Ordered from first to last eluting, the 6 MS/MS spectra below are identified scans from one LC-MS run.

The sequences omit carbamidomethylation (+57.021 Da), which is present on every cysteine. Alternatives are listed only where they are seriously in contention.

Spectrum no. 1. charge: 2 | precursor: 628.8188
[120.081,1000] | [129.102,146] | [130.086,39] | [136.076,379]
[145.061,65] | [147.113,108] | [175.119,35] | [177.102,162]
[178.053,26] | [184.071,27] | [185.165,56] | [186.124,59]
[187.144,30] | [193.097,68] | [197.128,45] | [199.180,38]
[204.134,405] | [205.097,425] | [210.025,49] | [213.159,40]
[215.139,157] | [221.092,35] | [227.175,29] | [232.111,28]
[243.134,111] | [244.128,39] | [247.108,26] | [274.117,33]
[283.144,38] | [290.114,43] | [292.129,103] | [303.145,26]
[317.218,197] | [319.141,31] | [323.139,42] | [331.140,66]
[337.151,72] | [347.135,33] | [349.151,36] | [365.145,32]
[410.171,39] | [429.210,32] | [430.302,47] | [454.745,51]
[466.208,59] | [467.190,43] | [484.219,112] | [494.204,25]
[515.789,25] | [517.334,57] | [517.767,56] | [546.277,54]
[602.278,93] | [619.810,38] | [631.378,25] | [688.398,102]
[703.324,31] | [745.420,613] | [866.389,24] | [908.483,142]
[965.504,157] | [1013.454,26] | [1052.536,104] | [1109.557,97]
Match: FGSGYGGNSLLGK, 0.99
Elemental formula: C56H85N15O18 | Bond coverage: 12 of 12 | Order not shown by the fragments: none
Fragment ions:
[120.081,1000] "F immonium" | [129.102,146] "y1-H2O" | [130.086,39] "y1-NH3" | [136.076,379] "Y immonium"
[145.061,65] "internal GS" | [147.113,108] "y1" | [175.119,35] "unassigned" | [177.102,162] "a2"
[178.053,26] "unassigned" | [184.071,27] "unassigned" | [185.165,56] "unassigned" | [186.124,59] "y2-H2O"
[187.144,30] "unassigned" | [193.097,68] "internal GY-CO" | [197.128,45] "unassigned" | [199.180,38] "internal LL-CO"
[204.134,405] "y2" | [205.097,425] "b2" | [210.025,49] "unassigned" | [213.159,40] "unassigned"
[215.139,157] "unassigned" | [221.092,35] "internal GY" | [227.175,29] "internal LL" | [232.111,28] "unassigned"
[243.134,111] "unassigned" | [244.128,39] "unassigned" | [247.108,26] "unassigned" | [274.117,33] "b3-H2O"
[283.144,38] "unassigned" | [290.114,43] "unassigned" | [292.129,103] "b3" | [303.145,26] "unassigned"
[317.218,197] "y3" | [319.141,31] "unassigned" | [323.139,42] "unassigned" | [331.140,66] "b4-H2O"
[337.151,72] "unassigned" | [347.135,33] "unassigned" | [349.151,36] "b4" | [365.145,32] "internal GSGY"
[410.171,39] "unassigned" | [429.210,32] "unassigned" | [430.302,47] "y4" | [454.745,51] "y9^2"
[466.208,59] "unassigned" | [467.190,43] "unassigned" | [484.219,112] "unassigned" | [494.204,25] "b5-H2O"
[515.789,25] "unassigned" | [517.334,57] "y5" | [517.767,56] "y11-H2O^2" | [546.277,54] "y12-H2O^2"
[602.278,93] "unassigned" | [619.810,38] "precursor-H2O^2" | [631.378,25] "y6" | [688.398,102] "y7"
[703.324,31] "unassigned" | [745.420,613] "y8" | [866.389,24] "unassigned" | [908.483,142] "y9"
[965.504,157] "y10" | [1013.454,26] "unassigned" | [1052.536,104] "y11" | [1109.557,97] "y12"

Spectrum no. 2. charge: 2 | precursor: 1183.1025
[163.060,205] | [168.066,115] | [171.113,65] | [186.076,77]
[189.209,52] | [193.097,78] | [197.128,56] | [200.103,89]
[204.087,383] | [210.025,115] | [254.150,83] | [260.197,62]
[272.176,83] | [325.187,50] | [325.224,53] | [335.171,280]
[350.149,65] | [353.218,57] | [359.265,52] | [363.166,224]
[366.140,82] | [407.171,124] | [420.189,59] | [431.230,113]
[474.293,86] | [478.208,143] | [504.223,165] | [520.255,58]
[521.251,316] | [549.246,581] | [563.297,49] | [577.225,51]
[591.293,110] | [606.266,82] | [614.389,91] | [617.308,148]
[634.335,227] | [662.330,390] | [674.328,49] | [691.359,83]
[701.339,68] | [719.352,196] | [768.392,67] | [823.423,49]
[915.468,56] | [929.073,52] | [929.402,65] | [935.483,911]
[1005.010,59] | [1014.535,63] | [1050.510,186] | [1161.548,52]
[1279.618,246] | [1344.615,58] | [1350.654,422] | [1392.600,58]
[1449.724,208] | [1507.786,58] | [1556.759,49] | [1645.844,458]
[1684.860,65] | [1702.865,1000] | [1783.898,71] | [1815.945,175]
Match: AAGYWIGPVVATQDPNSYDVIK isolated at M+1, 0.99
Elemental formula: C109H162N26O33 | Bond coverage: 13 of 21 | Protein's organism: Porites lobata | Order not shown by the fragments: A1-G3, P8-V9, T12-Q13, P15-Y18, I21-K22
Fragment ions:
[163.060,205] "unassigned" | [168.066,115] "unassigned" | [171.113,65] "internal IG" | [186.076,77] "unassigned"
[189.209,52] "unassigned" | [193.097,78] "unassigned" | [197.128,56] "internal PV" | [200.103,89] "b3"
[204.087,383] "unassigned" | [210.025,115] "unassigned" | [254.150,83] "internal GPV" | [260.197,62] "y2"
[272.176,83] "unassigned" | [325.187,50] "unassigned" | [325.224,53] "unassigned" | [335.171,280] "a4"
[350.149,65] "internal YW" | [353.218,57] "internal GPVV" | [359.265,52] "y3" | [363.166,224] "b4"
[366.140,82] "unassigned" | [407.171,124] "internal GYW" | [420.189,59] "unassigned" | [431.230,113] "unassigned"
[474.293,86] "y4" | [478.208,143] "internal AGYW" | [504.223,165] "unassigned" | [520.255,58] "internal GYWI"
[521.251,316] "a5" | [549.246,581] "b5" | [563.297,49] "unassigned" | [577.225,51] "internal PNSYD"
[591.293,110] "unassigned" | [606.266,82] "unassigned" | [614.389,91] "unassigned" | [617.308,148] "unassigned"
[634.335,227] "a6" | [662.330,390] "b6" | [674.328,49] "unassigned" | [691.359,83] "a7"
[701.339,68] "b7-H2O" | [719.352,196] "b7" | [768.392,67] "unassigned" | [823.423,49] "y15^2"
[915.468,56] "b9" | [929.073,52] "unassigned" | [929.402,65] "unassigned" | [935.483,911] "y8"
[1005.010,59] "unassigned" | [1014.535,63] "b10" | [1050.510,186] "y9" | [1161.548,52] "y10-NH3"
[1279.618,246] "y11" | [1344.615,58] "unassigned" | [1350.654,422] "y12" | [1392.600,58] "unassigned"
[1449.724,208] "y13" | [1507.786,58] "unassigned" | [1556.759,49] "unassigned" | [1645.844,458] "y15"
[1684.860,65] "y16-H2O" | [1702.865,1000] "y16" | [1783.898,71] "unassigned" | [1815.945,175] "y17"

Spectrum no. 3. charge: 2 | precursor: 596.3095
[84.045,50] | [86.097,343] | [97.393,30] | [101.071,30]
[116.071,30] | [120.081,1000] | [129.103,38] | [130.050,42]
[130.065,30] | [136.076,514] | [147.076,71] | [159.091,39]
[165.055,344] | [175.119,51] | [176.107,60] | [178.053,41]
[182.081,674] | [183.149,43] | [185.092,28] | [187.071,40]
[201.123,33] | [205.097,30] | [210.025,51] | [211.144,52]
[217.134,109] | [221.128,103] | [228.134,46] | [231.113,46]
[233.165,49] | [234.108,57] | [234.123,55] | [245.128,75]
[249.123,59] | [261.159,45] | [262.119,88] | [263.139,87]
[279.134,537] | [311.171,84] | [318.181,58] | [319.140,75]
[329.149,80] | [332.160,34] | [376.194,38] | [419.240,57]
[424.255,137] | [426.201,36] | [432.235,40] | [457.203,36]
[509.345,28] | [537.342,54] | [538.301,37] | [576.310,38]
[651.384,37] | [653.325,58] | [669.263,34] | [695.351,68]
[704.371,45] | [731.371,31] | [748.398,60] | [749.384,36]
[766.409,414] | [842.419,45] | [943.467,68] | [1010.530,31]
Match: LPVNINDPFY, 0.90
Elemental formula: C57H82N12O16 | Bond coverage: 7 of 9 | Protein's organism: Porites lobata | Order not shown by the fragments: L1-P2, V3-N4
Fragment ions:
[84.045,50] "unassigned" | [86.097,343] "L/I immonium" | [97.393,30] "unassigned" | [101.071,30] "unassigned"
[116.071,30] "unassigned" | [120.081,1000] "F immonium" | [129.103,38] "unassigned" | [130.050,42] "unassigned"
[130.065,30] "unassigned" | [136.076,514] "Y immonium" | [147.076,71] "unassigned" | [159.091,39] "unassigned"
[165.055,344] "unassigned" | [175.119,51] "unassigned" | [176.107,60] "unassigned" | [178.053,41] "unassigned"
[182.081,674] "y1" | [183.149,43] "a2" | [185.092,28] "unassigned" | [187.071,40] "unassigned"
[201.123,33] "unassigned" | [205.097,30] "unassigned" | [210.025,51] "unassigned" | [211.144,52] "b2"
[217.134,109] "internal PF-CO" | [221.128,103] "unassigned" | [228.134,46] "internal NI" | [231.113,46] "unassigned"
[233.165,49] "unassigned" | [234.108,57] "unassigned" | [234.123,55] "unassigned" | [245.128,75] "internal PF"
[249.123,59] "unassigned" | [261.159,45] "unassigned" | [262.119,88] "unassigned" | [263.139,87] "unassigned"
[279.134,537] "unassigned" | [311.171,84] "internal PVN" | [318.181,58] "unassigned" | [319.140,75] "unassigned"
[329.149,80] "y2" | [332.160,34] "unassigned" | [376.194,38] "unassigned" | [419.240,57] "unassigned"
[424.255,137] "b4" | [426.201,36] "y3" | [432.235,40] "unassigned" | [457.203,36] "internal NIND"
[509.345,28] "a5" | [537.342,54] "b5" | [538.301,37] "internal PVNIN" | [576.310,38] "unassigned"
[651.384,37] "b6" | [653.325,58] "internal PVNIND" | [669.263,34] "unassigned" | [695.351,68] "unassigned"
[704.371,45] "unassigned" | [731.371,31] "unassigned" | [748.398,60] "b7-H2O" | [749.384,36] "b7-NH3"
[766.409,414] "b7" | [842.419,45] "unassigned" | [943.467,68] "unassigned" | [1010.530,31] "b9"

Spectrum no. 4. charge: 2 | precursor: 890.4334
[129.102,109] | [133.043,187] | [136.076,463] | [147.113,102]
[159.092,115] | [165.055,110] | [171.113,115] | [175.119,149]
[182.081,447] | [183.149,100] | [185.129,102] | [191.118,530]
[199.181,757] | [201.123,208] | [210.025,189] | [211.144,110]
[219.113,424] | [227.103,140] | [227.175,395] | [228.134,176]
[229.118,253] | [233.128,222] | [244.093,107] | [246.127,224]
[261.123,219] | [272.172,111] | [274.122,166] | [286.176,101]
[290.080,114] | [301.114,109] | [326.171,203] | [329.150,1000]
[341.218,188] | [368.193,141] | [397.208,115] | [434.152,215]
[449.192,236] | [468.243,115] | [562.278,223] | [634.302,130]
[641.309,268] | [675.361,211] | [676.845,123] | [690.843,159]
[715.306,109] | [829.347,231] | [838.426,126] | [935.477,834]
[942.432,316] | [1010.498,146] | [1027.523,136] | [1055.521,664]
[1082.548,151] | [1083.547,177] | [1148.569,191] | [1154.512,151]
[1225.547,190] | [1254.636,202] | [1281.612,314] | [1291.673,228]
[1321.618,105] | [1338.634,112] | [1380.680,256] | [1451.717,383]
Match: ILNGEYDHLPEVAFY, 0.99
Elemental formula: C84H118N18O25 | Bond coverage: 8 of 14 | Protein's organism: Porites lobata | Order not shown by the fragments: G4-H8, P10-E11
Fragment ions:
[129.102,109] "unassigned" | [133.043,187] "unassigned" | [136.076,463] "Y immonium" | [147.113,102] "unassigned"
[159.092,115] "unassigned" | [165.055,110] "unassigned" | [171.113,115] "unassigned" | [175.119,149] "unassigned"
[182.081,447] "y1" | [183.149,100] "unassigned" | [185.129,102] "unassigned" | [191.118,530] "unassigned"
[199.181,757] "a2" | [201.123,208] "unassigned" | [210.025,189] "unassigned" | [211.144,110] "unassigned"
[219.113,424] "unassigned" | [227.103,140] "unassigned" | [227.175,395] "b2" | [228.134,176] "unassigned"
[229.118,253] "unassigned" | [233.128,222] "unassigned" | [244.093,107] "unassigned" | [246.127,224] "unassigned"
[261.123,219] "unassigned" | [272.172,111] "unassigned" | [274.122,166] "unassigned" | [286.176,101] "unassigned"
[290.080,114] "unassigned" | [301.114,109] "internal NGE" | [326.171,203] "internal PEV" | [329.150,1000] "y2"
[341.218,188] "b3" | [368.193,141] "unassigned" | [397.208,115] "internal PEVA" | [434.152,215] "unassigned"
[449.192,236] "unassigned" | [468.243,115] "unassigned" | [562.278,223] "unassigned" | [634.302,130] "unassigned"
[641.309,268] "b11^2" | [675.361,211] "unassigned" | [676.845,123] "unassigned" | [690.843,159] "b12^2"
[715.306,109] "unassigned" | [829.347,231] "unassigned" | [838.426,126] "unassigned" | [935.477,834] "unassigned"
[942.432,316] "b8" | [1010.498,146] "unassigned" | [1027.523,136] "a9" | [1055.521,664] "b9"
[1082.548,151] "unassigned" | [1083.547,177] "unassigned" | [1148.569,191] "unassigned" | [1154.512,151] "unassigned"
[1225.547,190] "unassigned" | [1254.636,202] "unassigned" | [1281.612,314] "b11" | [1291.673,228] "unassigned"
[1321.618,105] "unassigned" | [1338.634,112] "unassigned" | [1380.680,256] "b12" | [1451.717,383] "b13"

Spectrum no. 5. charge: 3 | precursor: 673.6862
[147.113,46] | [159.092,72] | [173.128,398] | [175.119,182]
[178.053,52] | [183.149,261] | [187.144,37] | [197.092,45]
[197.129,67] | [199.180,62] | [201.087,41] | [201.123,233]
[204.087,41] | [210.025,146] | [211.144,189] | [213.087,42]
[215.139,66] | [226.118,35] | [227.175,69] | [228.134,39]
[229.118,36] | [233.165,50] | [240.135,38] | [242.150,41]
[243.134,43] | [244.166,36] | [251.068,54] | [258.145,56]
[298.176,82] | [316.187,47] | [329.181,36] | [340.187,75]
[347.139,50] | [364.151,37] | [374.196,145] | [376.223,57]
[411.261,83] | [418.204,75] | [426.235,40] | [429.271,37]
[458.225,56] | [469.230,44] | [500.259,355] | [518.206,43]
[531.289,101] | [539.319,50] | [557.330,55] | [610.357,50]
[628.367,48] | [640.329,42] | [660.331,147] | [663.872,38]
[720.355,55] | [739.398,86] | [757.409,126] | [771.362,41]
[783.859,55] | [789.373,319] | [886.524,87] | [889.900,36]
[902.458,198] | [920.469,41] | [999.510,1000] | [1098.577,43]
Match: TVVSGLAEYVPLEELQDR isolated at M+1, 0.99
Elemental formula: C89H144N22O31 | Bond coverage: 12 of 17 | Protein's organism: Porites lobata | Order not shown by the fragments: T1-V2, V3-L6, Q16-D17
Fragment ions:
[147.113,46] "unassigned" | [159.092,72] "unassigned" | [173.128,398] "a2" | [175.119,182] "y1"
[178.053,52] "unassigned" | [183.149,261] "internal PL-CO" | [187.144,37] "unassigned" | [197.092,45] "unassigned"
[197.129,67] "internal VP" | [199.180,62] "unassigned" | [201.087,41] "internal AE" | [201.123,233] "b2"
[204.087,41] "unassigned" | [210.025,146] "unassigned" | [211.144,189] "internal PL" | [213.087,42] "unassigned"
[215.139,66] "internal LE-CO" | [226.118,35] "unassigned" | [227.175,69] "unassigned" | [228.134,39] "unassigned"
[229.118,36] "unassigned" | [233.165,50] "unassigned" | [240.135,38] "internal SGL-H2O" | [242.150,41] "internal LQ"
[243.134,43] "internal LE" | [244.166,36] "unassigned" | [251.068,54] "unassigned" | [258.145,56] "internal SGL"
[298.176,82] "unassigned" | [316.187,47] "unassigned" | [329.181,36] "internal SGLA" | [340.187,75] "internal PLE"
[347.139,50] "unassigned" | [364.151,37] "internal AEY" | [374.196,145] "unassigned" | [376.223,57] "unassigned"
[411.261,83] "unassigned" | [418.204,75] "y3" | [426.235,40] "b5-H2O" | [429.271,37] "unassigned"
[458.225,56] "unassigned" | [469.230,44] "internal PLEE" | [500.259,355] "y8^2" | [518.206,43] "unassigned"
[531.289,101] "y4" | [539.319,50] "b6-H2O" | [557.330,55] "b6" | [610.357,50] "b7-H2O"
[628.367,48] "b7" | [640.329,42] "unassigned" | [660.331,147] "y5" | [663.872,38] "unassigned"
[720.355,55] "unassigned" | [739.398,86] "b8-H2O" | [757.409,126] "b8" | [771.362,41] "y6-H2O"
[783.859,55] "unassigned" | [789.373,319] "y6" | [886.524,87] "unassigned" | [889.900,36] "unassigned"
[902.458,198] "y7" | [920.469,41] "b9" | [999.510,1000] "y8" | [1098.577,43] "y9"

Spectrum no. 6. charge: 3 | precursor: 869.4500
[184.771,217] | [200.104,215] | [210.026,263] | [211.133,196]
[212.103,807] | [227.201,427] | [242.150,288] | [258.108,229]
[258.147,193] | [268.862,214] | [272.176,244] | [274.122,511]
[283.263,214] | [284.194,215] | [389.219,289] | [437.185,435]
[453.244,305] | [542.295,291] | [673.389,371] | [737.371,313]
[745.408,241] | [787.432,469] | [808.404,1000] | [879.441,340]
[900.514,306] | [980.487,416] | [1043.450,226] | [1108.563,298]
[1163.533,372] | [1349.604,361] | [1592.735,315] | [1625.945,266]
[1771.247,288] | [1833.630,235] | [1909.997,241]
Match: GIAFVQDPDGYWIELLNGENLLK isolated at M+2, 0.90
Elemental formula: C121H182N28O36 | Bond coverage: 7 of 22 | Protein's organism: Porites lobata | Order not shown by the fragments: G1-A3, V5-Y11, I13-L15, G18-K23
Fragment ions:
[184.771,217] "unassigned" | [200.104,215] "unassigned" | [210.026,263] "unassigned" | [211.133,196] "unassigned"
[212.103,807] "unassigned" | [227.201,427] "unassigned" | [242.150,288] "b3" | [258.108,229] "unassigned"
[258.147,193] "unassigned" | [268.862,214] "unassigned" | [272.176,244] "unassigned" | [274.122,511] "unassigned"
[283.263,214] "unassigned" | [284.194,215] "unassigned" | [389.219,289] "b4" | [437.185,435] "unassigned"
[453.244,305] "unassigned" | [542.295,291] "internal WIEL" | [673.389,371] "y6" | [737.371,313] "unassigned"
[745.408,241] "unassigned" | [787.432,469] "y7" | [808.404,1000] "unassigned" | [879.441,340] "unassigned"
[900.514,306] "y8" | [980.487,416] "unassigned" | [1043.450,226] "unassigned" | [1108.563,298] "y19^2"
[1163.533,372] "b11" | [1349.604,361] "b12" | [1592.735,315] "unassigned" | [1625.945,266] "unassigned"
[1771.247,288] "unassigned" | [1833.630,235] "unassigned" | [1909.997,241] "unassigned"

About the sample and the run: The sample comes from Porites lobata. Conditions of this sample: material: coral fragment; extract: host S9 post-mitochondrial protein fraction, tryptic digest. Proteolysis: trypsin. Tandem mass spectra were obtained on Q Exactive by means of HCD fragmentation.